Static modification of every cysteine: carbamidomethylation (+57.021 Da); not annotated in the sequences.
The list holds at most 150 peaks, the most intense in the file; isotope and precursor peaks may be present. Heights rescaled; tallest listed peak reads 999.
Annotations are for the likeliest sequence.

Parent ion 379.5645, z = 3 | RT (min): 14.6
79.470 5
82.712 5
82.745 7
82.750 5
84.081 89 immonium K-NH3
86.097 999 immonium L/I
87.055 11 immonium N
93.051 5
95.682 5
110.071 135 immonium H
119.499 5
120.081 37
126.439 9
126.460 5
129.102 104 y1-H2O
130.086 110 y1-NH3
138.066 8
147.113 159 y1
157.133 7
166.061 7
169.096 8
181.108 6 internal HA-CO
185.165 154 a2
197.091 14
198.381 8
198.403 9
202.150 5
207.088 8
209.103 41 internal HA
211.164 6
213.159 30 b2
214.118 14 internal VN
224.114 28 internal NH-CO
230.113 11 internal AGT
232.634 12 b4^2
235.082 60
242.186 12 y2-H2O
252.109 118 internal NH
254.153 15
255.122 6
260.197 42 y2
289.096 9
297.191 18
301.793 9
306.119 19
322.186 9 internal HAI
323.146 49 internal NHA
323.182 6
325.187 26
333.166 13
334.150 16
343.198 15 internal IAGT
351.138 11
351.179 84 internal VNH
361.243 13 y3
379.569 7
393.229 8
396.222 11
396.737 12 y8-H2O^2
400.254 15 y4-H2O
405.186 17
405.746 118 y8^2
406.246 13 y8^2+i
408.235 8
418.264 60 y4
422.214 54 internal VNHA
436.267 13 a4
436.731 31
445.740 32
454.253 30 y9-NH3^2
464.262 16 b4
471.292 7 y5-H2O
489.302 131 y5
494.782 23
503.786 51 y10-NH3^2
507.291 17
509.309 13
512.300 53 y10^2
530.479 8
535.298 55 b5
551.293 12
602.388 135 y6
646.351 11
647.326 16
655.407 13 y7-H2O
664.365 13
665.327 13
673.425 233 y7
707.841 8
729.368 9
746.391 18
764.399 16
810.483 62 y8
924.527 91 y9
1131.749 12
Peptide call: IVNHAIAGTIK
Reliability: 99%
Mods: none | Elemental formula: C51H89N15O14 | Precursor mass error: +0.3 ppm | Bonds covered: 10 of 10 | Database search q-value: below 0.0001 | From protein: Anthranilate synthase (SMACR_08688, A0A8S8ZG58) | Taxon: Sordaria macrospora | Order taken from the database: none

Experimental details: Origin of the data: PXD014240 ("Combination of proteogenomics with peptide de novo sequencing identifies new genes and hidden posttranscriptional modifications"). Sample source (organism): Sordaria macrospora. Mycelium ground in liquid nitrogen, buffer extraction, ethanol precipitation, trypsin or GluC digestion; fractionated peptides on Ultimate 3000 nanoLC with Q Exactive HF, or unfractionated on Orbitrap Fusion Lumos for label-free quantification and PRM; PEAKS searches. Recorded for this sample: strain: R19027 (wild type); genotype: wild type; genome: PRJNA391581; material: mycelium; time: 7 days; medium: BMM liquid medium; method: trypsin digestion, pH 8. Digestion: trypsin.